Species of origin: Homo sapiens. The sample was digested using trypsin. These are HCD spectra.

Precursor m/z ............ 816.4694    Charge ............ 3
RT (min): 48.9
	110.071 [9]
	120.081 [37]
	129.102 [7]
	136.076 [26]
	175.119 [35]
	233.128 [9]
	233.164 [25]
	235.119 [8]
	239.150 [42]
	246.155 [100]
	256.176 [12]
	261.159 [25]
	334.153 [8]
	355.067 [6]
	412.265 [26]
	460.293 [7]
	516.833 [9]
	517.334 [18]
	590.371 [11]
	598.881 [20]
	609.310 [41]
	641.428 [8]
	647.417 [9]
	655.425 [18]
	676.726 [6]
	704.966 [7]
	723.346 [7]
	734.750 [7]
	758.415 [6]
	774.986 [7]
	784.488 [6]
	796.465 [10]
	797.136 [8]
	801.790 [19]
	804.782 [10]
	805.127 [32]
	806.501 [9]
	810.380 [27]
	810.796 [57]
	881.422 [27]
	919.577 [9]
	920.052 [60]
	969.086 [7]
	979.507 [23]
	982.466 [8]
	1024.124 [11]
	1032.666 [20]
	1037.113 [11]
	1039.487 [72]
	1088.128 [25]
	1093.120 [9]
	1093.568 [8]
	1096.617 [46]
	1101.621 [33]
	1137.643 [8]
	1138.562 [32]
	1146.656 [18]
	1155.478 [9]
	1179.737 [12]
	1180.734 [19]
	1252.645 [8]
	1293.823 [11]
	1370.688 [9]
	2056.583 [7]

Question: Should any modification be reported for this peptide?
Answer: No, there is none to report.

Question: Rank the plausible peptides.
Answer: VRGLQLRLLFLVGTASNPHEAR
Assignment confidence: very strong

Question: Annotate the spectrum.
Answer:
110.071,Imm-H
120.081,b(2)-17^2
175.119,y(1)
233.164,internal LF-28
235.119,internal PH
239.150,b(2)-17
246.155,y(2)
256.176,b(2)
261.159,internal LF
412.265,b(7)^2
460.293,b(8)-17^2
516.833,b(9)-17^2
590.371,b(10)-17^2
598.881,b(10)^2
609.310,y(5)
655.425,b(11)^2
704.966,b(12)^2
723.346,y(6)
774.986,b(14)-18^2
806.501,b(7)-17
810.380,y(7)
810.796,precursor-17^3
881.422,y(8)
919.577,b(8)-17
920.052,b(17)^2
982.466,y(9)
1032.666,b(9)-17
1037.113,b(19)^2
1039.487,y(10)
1093.120,b(20)-17^2
1096.617,y(20)^2
1101.621,b(20)^2
1138.562,y(11)
1179.737,b(10)-17

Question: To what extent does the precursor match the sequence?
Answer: The deviation from the calculated m/z of 816.4713 is -2.3 ppm.

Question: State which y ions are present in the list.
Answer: y1, y2, y5, y6, y7, y8, y9, y10, y11 and y20.

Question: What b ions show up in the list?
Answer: b2, b7, b10, b11, b12, b17, b19 and b20.

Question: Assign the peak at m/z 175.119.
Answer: m/z 175.119 is y(1): the last residue (R), charge 1+.